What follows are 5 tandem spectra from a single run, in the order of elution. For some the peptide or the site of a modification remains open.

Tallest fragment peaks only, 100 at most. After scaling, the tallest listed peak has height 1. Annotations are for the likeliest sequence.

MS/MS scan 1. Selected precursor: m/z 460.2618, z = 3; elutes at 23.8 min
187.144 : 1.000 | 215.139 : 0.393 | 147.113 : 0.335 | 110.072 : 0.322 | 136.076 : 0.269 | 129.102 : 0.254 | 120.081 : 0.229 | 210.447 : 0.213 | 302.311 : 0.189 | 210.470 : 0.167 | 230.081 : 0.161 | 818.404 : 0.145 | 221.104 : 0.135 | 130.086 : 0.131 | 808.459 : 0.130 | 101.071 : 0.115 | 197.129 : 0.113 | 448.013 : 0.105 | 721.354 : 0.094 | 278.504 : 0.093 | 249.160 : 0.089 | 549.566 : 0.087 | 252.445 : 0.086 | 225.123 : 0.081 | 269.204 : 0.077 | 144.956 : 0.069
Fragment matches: none made
Shortlist: no reliable match

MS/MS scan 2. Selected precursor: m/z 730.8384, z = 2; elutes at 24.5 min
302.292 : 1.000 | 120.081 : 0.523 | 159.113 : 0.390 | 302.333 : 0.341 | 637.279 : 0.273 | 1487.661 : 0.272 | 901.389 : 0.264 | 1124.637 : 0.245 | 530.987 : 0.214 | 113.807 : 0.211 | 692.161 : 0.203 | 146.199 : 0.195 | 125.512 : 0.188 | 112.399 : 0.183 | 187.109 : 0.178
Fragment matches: imm. F (120.081), a2 (159.113), b2 (187.109), y6 (637.279), y8 (901.389)
Shortlist:
1. SVFPETYSSSNSR	more likely than not, 75%

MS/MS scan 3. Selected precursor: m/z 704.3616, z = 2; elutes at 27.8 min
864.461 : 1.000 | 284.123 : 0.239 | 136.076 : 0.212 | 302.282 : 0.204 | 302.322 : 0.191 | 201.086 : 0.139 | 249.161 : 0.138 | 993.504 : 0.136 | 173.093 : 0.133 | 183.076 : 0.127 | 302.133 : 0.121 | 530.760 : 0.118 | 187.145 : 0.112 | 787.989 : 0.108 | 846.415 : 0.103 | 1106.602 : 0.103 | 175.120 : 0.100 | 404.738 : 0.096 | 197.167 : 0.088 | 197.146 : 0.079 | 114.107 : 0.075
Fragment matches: imm. Y (136.076), a2 (173.093), y1 (175.120), b2-H2O (183.076), b2 (201.086), b3-H2O (284.123), b3 (302.133), y7 (864.461), y8 (993.504), y9 (1106.602)
Shortlist:
1. EATLEPTISYQR	highly likely, 90%
Bonds covered: 5 of 11

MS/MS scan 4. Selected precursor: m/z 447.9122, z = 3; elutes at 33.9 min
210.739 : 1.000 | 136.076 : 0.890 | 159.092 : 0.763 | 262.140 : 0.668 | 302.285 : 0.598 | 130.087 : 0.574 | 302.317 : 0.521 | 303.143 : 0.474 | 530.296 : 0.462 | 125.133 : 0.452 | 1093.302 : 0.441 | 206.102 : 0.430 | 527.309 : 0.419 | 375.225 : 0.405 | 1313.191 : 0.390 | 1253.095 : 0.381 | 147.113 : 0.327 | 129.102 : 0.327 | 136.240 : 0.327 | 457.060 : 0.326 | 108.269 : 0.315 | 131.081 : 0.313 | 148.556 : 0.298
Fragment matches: none made
Shortlist: none found

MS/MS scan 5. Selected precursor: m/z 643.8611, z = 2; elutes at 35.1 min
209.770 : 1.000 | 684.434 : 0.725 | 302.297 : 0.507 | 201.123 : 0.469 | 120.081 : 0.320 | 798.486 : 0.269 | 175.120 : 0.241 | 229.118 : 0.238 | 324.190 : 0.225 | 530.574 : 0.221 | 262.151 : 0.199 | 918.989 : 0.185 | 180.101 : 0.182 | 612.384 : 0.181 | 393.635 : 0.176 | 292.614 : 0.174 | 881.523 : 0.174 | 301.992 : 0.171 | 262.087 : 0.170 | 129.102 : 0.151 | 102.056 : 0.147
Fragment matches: a1 (102.056), y1 (175.120), a2 (201.123), b2 (229.118), internal M[Oxidation]N (262.087), y2 (262.151), b3-H2O (324.190), y6 (684.434), y7 (798.486), y8-CH4SO (881.523)
Shortlist:
1. EVLM[Oxidation]NPLVISR	highly likely, 90%
Bonds covered: 5 of 10

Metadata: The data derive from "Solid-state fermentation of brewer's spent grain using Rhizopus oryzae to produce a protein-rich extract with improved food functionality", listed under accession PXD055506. Species listed for the study: Hordeum vulgare and Rhizopus arrhizus. Brewer's spent grain, a brewing side stream, was fermented in solid state with the edible fungus Rhizopus oryzae to make a protein-rich extract for food use. Proteomics characterised the protein composition of raw and fermented spent grain and of protein extracts made from fermented and non-fermented grain, including different fermentation times. Proteins extracted in iST PreOmics Lyse buffer with focused ultrasonication, digested with the iST PreOmics kit; LC-MS/MS on a Q Exactive HF. The sample: treatment: solid-state fermentation with Rhizopus oryzae; material: brewer's spent grain. Protease for the digest: trypsin. Spectra were recorded on Q Exactive HF using HCD fragmentation.